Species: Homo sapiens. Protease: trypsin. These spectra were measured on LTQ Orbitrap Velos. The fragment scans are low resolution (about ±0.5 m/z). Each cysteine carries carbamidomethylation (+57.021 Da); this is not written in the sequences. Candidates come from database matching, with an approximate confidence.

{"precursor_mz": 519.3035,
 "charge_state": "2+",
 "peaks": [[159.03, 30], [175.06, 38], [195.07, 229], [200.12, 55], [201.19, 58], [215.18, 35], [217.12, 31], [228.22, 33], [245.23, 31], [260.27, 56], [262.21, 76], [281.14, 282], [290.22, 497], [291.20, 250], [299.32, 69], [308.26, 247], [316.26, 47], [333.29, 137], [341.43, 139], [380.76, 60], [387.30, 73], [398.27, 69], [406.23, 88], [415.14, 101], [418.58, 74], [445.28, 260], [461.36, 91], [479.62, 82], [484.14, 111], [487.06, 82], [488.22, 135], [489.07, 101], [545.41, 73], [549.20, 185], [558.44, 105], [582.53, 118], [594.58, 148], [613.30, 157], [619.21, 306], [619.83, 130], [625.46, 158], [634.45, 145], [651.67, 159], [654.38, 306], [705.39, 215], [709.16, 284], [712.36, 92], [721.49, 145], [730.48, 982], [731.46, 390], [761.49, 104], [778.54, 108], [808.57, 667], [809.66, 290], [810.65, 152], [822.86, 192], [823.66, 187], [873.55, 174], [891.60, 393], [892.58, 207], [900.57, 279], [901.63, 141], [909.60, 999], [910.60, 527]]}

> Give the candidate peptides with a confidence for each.
KTSYLNALK
P(correct): 99%

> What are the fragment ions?
260.27  y2
299.32  b3-H2O
445.28  y4
558.44  y5
721.49  y6
761.49  b7-NH3
778.54  b7
808.57  y7
809.66  y7 M+1
873.55  b8-H2O
891.60  b8
892.58  b8 M+1
909.60  y8
910.60  y8 M+1

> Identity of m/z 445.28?
You are looking at y4 at m/z 445.28, which corresponds to the last 4 residues (NALK), charge 1+.

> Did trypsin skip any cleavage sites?
missed=1; after K1.

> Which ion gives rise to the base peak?
At m/z 909.60: y8, corresponding to the last 8 residues (TSYLNALK), charge 1+.